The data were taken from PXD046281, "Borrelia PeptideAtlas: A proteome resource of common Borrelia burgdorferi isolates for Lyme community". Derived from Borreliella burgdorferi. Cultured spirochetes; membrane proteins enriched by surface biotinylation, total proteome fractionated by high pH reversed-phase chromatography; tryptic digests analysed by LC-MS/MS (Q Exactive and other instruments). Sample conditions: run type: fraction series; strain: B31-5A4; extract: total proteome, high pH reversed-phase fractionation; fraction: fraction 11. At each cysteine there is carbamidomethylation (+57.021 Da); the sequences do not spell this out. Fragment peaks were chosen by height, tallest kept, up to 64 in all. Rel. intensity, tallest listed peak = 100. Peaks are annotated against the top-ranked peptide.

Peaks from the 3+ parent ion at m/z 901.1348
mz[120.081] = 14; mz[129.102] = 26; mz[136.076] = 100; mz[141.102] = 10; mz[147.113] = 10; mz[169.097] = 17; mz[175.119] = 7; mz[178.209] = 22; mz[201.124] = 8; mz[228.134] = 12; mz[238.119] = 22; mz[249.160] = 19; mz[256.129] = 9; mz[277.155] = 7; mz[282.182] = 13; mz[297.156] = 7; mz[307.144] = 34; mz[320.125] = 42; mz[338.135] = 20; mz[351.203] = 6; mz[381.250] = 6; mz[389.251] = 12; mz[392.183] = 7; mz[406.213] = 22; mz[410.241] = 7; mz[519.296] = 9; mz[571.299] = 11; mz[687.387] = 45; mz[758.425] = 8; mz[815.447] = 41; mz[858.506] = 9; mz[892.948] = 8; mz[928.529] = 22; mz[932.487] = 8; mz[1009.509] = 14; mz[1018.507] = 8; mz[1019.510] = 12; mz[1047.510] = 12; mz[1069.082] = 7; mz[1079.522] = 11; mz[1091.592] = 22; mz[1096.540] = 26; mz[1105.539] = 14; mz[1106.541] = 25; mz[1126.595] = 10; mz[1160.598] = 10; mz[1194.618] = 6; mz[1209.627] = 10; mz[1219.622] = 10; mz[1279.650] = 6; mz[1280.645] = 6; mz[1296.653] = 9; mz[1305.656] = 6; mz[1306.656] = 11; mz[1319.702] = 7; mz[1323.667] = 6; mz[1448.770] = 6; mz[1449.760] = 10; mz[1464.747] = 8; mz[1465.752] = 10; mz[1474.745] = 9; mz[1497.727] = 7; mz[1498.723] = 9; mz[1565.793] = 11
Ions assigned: [(147.11, "y1"), (307.14, "y2"), (406.21, "y3"), (519.30, "y4"), (687.39, "y6"), (758.43, "y7"), (815.45, "y8"), (928.53, "y9"), (1091.59, "y10"), (1319.70, "y12"), (338.14, "b3"), (1497.73, "b14"), (129.10, "y1-H2O"), (320.13, "b3-H2O"), (141.10, "int AP-CO"), (169.10, "int AP"), (228.13, "int GGL"), (249.16, "int YI-CO"), (277.16, "int YI"), (282.18, "int PAI"), (297.16, "int GAPA"), (381.25, "int PAIV"), (392.18, "int YIN(+0.98)"), (136.08, "imm(Y)"), (1498.72, "b14 iso1")]
First choice: SSYIN(+0.98)GQYGGLIKDIYIGAPAIVCK, probability 0.85; or SSYINGQ(+0.98)YGGLIKDIYIGAPAIVCK, probability 0.10
These differ only in where the modification sits.
Modifications: deamidation on N5; Chemical formula: C123H193N29O37S; Calculated monoisotopic mass: 2700.3833 Da; Intensity explained: 56%; Backbone bonds with an ion: 12 of 24; Order taken from the database: S1-Y3, I4-K13, P20-A21